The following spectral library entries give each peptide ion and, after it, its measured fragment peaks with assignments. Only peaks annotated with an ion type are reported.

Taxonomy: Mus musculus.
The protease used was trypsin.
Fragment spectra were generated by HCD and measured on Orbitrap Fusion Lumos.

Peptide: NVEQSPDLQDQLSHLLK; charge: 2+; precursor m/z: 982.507
mz[1750.8917]=11 <y15>
mz[1604.8302]=15 <y14-NH3>
mz[1493.7936]=46 <y13>
mz[1406.7631]=100 <y12>
mz[1388.7455]=7 <y12-H2O>
mz[1309.7087]=9 <y11>
mz[1194.6812]=18 <y10>
mz[1081.5999]=15 <y9>
mz[1064.5730]=8 <y9-NH3>
mz[953.5409]=17 <y8>
mz[838.5153]=14 <y7>
mz[802.4270]=7 <y14-H2O²⁺>
mz[710.4571]=7 <y6>
mz[703.8844]=19 <y12²⁺>
mz[597.3719]=23 <y5>
mz[558.2519]=17 <b5>
mz[510.3398]=15 <y4>
mz[471.2187]=9 <b4>
mz[454.1933]=8 <b4-NH3>
mz[373.2827]=9 <y3>
mz[345.1407]=13 <int(EQS)>
mz[343.1612]=35 <b3>
mz[327.1294]=17 <int(EQS-H2O)>
mz[326.1351]=7 <b3-NH3>
mz[260.1961]=9 <y2>
mz[258.1083]=15 <int(EQ)>
mz[240.0973]=14 <int(EQ-H2O)>
mz[214.1187]=64 <b2>
mz[186.1237]=70 <a2>
mz[147.1127]=8 <y1>
Certainty: very high, 99%

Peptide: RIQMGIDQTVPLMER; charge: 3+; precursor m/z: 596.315
mz[1043.5305]=10 <b9>
mz[1025.5195]=20 <b9-H2O>
mz[942.4828]=9 <b8>
mz[845.4589]=11 <y7>
mz[814.4240]=21 <b7>
mz[744.4078]=10 <y6>
mz[699.3973]=21 <b6>
mz[645.3387]=100 <y5>
mz[586.3130]=12 <b5>
mz[323.1727]=14 <y5²⁺>
mz[175.1190]=13 <y1>
mz[127.0866]=11 <b2-NH3²⁺>
Certainty: very high, 99%